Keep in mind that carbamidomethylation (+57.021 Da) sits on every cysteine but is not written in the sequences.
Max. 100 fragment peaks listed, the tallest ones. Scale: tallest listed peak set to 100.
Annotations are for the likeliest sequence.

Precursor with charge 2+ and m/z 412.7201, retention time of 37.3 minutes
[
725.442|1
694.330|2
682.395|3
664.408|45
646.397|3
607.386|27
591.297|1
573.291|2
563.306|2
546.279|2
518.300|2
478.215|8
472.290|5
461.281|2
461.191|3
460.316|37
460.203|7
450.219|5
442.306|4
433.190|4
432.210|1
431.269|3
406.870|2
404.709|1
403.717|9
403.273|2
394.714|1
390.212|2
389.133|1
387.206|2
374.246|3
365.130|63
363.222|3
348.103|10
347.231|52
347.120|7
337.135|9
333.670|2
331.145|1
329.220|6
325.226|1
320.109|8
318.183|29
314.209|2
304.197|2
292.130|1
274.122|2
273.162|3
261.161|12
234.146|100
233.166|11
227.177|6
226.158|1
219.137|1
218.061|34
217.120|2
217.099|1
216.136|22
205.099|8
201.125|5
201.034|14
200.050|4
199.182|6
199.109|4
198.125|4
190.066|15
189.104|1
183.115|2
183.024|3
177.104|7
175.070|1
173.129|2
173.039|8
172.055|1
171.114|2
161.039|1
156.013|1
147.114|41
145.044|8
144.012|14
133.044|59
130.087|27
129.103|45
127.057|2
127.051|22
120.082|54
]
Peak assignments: [(120.082, "imm(F)"), (129.103, "y1-H2O+"), (130.087, "y1-NH3+"), (133.044, "a1+"), (147.114, "y1+"), (173.129, "LS-CO internal"), (177.104, "GF-CO internal"), (183.115, "LS-H2O internal"), (190.066, "a2+"), (199.182, "LL-CO internal"), (200.050, "b2-H2O+"), (201.125, "LS internal"), (205.099, "GF internal"), (216.136, "y2-H2O+"), (217.120, "y2-NH3+"), (218.061, "b2+"), (227.177, "LL internal"), (233.166, "FL-CO internal"), (234.146, "y2+"), (261.161, "FL internal"), (304.197, "y5++"), (314.209, "LLS internal"), (318.183, "GFL internal"), (329.220, "y3-H2O+"), (337.135, "a3+"), (347.120, "b3-H2O+"), (347.231, "y3+"), (365.130, "b3+"), (374.246, "FLL internal"), (403.717, "p-H2O++"), (431.269, "GFLL internal"), (442.306, "y4-H2O+"), (450.219, "a4+"), (460.203, "b4-H2O+"), (460.316, "y4+"), (461.281, "FLLS internal"), (478.215, "b4+"), (563.306, "a5+"), (573.291, "b5-H2O+"), (591.297, "b5+"), (607.386, "y5+"), (646.397, "y6-H2O+"), (664.408, "y6+")]
Best match: CGFLLSK
ID confidence: secure, 99%
Elemental formula: C37H61N9O10S; Intensity explained: 84%

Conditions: Proteolysis: trypsin. Which instrument and fragmentation? Orbitrap Exploris 480 and HCD.